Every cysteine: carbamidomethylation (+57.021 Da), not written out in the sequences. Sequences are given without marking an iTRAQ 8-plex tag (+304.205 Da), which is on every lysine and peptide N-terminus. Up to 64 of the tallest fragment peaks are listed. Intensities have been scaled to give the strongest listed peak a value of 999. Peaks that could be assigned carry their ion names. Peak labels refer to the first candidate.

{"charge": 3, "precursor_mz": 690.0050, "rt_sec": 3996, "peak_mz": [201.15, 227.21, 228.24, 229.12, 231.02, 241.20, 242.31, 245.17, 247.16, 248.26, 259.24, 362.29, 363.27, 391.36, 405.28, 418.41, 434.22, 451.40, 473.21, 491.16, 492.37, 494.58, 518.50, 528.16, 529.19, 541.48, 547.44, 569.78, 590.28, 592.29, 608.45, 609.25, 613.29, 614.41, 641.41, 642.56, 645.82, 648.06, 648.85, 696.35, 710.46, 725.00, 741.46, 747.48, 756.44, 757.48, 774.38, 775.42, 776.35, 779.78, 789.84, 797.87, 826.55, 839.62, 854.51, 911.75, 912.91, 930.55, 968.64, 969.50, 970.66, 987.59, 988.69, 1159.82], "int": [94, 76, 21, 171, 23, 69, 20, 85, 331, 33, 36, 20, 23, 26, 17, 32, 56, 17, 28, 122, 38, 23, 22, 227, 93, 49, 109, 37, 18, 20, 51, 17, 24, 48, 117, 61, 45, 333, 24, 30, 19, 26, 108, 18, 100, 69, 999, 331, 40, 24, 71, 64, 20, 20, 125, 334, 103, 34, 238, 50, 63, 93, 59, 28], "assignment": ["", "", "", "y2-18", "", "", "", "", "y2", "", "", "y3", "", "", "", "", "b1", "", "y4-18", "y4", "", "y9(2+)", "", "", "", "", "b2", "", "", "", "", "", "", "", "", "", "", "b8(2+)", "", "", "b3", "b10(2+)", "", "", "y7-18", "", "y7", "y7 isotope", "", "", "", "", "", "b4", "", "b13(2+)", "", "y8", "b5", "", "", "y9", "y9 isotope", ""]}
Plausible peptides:
#1 EIYEELGRPGEEDLD [0.99]
Backbone bonds with an ion: 12 of 14; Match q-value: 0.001; Protein: Zinc finger MYM-type containing 3 (Zmym3, A0A8I6A895); Observed mass: 2066.993 Da; Order not fixed by the main ion series: P9-G10, L14-D15

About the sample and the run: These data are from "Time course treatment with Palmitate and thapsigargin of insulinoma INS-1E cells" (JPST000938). The sample was obtained from Rattus rattus. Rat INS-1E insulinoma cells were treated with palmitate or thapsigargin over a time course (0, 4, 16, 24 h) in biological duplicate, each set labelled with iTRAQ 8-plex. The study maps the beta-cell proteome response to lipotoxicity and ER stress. The proteins underwent trypsin digestion. Mass spectrometer LTQ Orbitrap Velos, fragmentation CID. Expect fragment mass errors of up to 0.5 m/z.